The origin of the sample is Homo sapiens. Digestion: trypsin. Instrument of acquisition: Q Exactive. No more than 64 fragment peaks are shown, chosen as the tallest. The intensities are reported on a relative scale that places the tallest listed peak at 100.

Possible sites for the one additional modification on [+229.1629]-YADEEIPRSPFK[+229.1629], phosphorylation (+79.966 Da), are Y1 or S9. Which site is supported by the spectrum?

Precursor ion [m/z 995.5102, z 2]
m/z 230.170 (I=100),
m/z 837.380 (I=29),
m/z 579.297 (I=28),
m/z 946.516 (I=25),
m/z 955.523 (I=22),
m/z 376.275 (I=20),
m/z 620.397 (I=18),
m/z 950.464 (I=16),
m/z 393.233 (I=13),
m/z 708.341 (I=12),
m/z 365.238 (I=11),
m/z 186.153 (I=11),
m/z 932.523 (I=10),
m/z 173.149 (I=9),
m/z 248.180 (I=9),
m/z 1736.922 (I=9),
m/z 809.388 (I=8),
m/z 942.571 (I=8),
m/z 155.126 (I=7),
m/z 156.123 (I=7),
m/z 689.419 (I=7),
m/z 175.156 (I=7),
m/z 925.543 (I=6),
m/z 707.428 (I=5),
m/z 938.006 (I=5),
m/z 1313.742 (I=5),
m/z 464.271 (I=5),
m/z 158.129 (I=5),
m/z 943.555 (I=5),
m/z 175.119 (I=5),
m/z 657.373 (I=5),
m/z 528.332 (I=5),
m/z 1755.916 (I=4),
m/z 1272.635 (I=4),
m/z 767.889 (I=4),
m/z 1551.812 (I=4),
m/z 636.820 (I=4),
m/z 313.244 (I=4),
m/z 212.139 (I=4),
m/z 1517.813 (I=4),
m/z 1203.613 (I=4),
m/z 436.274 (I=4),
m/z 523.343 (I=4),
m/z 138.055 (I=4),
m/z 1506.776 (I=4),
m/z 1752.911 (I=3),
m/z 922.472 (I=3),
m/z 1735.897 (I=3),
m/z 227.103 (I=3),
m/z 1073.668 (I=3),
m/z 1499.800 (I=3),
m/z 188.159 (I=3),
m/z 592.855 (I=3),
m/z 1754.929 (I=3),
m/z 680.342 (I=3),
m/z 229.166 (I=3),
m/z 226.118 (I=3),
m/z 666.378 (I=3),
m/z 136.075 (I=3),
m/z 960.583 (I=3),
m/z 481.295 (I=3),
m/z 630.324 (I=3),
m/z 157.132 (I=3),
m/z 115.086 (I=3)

[+229.1629]-YADEEIPRS[+79.9663]PFK[+229.1629], modified at S9. Judged by b3 at 579.297, b5 at 837.380 and b6 at 950.464, the fit is to S9 and not to Y1.

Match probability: 0.99
Fragment ions: imm Y at 136.075; cleaved tag at 230.170; a1 at 365.238; y1 at 376.275; b1 at 393.233; a2 at 436.274; b2 at 464.271; y2 at 523.343; y7-H3PO4²⁺ at 528.332; b3 at 579.297; y8-H3PO4²⁺ at 592.855; y3 at 620.397; b9-H3PO4²⁺ at 636.820; y9-H3PO4²⁺ at 657.373; a4 at 680.342; y4-H3PO4 at 689.419; b4 at 708.341; a5 at 809.388; b5 at 837.380; a6 at 922.472; y6-H3PO4 at 942.571; precursor-H3PO4²⁺ at 946.516; b6 at 950.464; b8 at 1203.613; b9-H3PO4 at 1272.635; y9-H3PO4 at 1313.742; y11-H3PO4 at 1499.800